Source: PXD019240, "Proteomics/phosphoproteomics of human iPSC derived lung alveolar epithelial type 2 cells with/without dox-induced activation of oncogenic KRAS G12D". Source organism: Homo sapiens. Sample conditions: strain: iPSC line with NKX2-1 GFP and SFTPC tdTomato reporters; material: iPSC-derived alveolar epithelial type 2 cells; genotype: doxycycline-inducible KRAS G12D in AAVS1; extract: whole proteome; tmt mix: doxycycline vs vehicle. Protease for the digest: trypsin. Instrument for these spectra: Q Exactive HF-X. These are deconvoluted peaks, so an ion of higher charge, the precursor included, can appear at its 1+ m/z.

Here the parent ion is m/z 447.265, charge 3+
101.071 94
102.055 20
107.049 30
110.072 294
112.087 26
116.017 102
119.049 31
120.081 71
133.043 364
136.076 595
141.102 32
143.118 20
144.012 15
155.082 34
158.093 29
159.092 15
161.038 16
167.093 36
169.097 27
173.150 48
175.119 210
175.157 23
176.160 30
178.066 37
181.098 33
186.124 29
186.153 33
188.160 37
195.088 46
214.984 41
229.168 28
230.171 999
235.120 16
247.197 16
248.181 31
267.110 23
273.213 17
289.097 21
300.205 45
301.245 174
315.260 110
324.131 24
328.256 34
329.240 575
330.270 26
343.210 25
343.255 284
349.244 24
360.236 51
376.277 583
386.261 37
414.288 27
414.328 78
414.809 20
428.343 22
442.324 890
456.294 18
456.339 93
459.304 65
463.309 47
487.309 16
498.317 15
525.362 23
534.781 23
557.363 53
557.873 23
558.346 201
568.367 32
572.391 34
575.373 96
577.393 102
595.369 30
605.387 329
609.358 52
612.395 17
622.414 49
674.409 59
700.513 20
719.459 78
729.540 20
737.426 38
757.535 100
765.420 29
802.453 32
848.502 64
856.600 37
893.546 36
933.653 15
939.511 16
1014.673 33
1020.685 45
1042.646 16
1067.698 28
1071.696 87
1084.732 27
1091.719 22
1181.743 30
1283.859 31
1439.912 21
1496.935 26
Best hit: [+229.1629]-VLYC[+57.0215]QAK[+229.1629] - moderate, 80%; or something unlisted - very weak, 20%
Neutral mass: 1338.773 Da
Ions assigned:
101.07	imm(Q)
133.04	imm(C(cam))
136.08	imm(Y)
230.17	cleaved tag
289.10	int. C[+57.0215]Q
301.25	a1
329.24	b1
376.28	y1
414.33	a2
442.32	b2
557.36	y3-H2O
558.35	y3-NH3
575.37	y3
577.39	a3
605.39	b3
737.43	a4
765.42	b4